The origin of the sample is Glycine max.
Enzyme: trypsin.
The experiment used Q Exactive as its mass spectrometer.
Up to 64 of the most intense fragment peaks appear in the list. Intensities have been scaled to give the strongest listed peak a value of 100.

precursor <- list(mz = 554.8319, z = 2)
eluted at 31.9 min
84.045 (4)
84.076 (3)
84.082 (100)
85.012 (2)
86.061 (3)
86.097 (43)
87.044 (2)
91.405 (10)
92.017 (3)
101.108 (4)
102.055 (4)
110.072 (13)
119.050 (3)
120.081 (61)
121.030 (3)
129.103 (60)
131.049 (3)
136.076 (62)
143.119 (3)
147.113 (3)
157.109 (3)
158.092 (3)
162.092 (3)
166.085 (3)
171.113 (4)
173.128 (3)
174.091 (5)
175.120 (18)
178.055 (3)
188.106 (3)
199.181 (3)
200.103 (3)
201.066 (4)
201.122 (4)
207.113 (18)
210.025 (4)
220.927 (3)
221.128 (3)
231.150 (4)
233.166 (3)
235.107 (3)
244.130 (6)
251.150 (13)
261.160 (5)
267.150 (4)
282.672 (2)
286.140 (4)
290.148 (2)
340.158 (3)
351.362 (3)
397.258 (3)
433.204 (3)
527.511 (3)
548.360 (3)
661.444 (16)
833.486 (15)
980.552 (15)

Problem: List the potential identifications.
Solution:
1. KFGDIFLLR: 98%

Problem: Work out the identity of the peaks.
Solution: 84.08 K-NH3 immonium | 86.10 L/I immonium | 101.11 a1 | 120.08 F immonium | 157.11 y1-H2O | 158.09 y1-NH3 | 175.12 y1 | 286.14 internal GDI | 548.36 y4 | 661.44 y5 | 833.49 y7 | 980.55 y8

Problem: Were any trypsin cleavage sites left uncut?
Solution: 1 missed: after K1.

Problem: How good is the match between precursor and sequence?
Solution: Compared with the calculated m/z (554.8293), the error amounts to +4.7 ppm.

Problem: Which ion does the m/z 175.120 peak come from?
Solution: m/z 175.120: y1, the last residue (R), charge 1+.